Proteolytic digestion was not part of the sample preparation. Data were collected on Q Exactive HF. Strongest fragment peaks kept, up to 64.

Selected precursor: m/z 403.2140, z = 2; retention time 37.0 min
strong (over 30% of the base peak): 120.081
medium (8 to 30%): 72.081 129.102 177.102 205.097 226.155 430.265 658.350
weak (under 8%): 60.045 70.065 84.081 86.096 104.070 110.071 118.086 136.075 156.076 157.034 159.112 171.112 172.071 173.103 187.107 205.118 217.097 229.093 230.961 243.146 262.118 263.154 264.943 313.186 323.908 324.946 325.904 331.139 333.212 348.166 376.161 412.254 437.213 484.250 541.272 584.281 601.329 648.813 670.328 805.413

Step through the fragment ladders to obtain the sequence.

The precursor at m/z 403.2140 with charge 2+ has a neutral mass of 804.413 Da.

The y-ion series, read from the C-terminus, with a start of 19.018 (water plus a proton):
y1 118.086: +99.068 = V
y2 205.118: +87.032 = S
y3 333.212: +128.094 = K
y4 430.265: +97.053 = P
y6 601.329: +171.064 = a gap (could be G + N, in either order)
y7 658.350: +57.021 = G
Remaining mass between the last y ion and MH+: 147.07 = F

b ladder from the N-terminus, baseline proton = 1.007:
b2 205.097: +204.090 = a gap (could be F + G, in either order)
b3 262.118: +57.021 = G
b4 376.161: +114.043 = N

Spectrum assigned to FGGNPKSV (calc. 804.413 Da).

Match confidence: 99%
Ions assigned: 60.05 = immonium S, 70.07 = immonium P, 72.08 = immonium V, 84.08 = immonium K-NH3, 118.09 = y1, 120.08 = immonium F, 172.07 = int GN, 177.10 = a2, 187.11 = y2-H2O, 205.10 = b2, 205.12 = y2, 226.16 = int PK, 229.09 = int GGN, 262.12 = b3, 313.19 = int PKS, 333.21 = y3, 348.17 = a4, 376.16 = b4, 412.25 = y4-H2O, 430.27 = y4, 584.28 = b6-NH3, 601.33 = y6, 658.35 = y7, 670.33 = b7-H2O, 805.41 = prec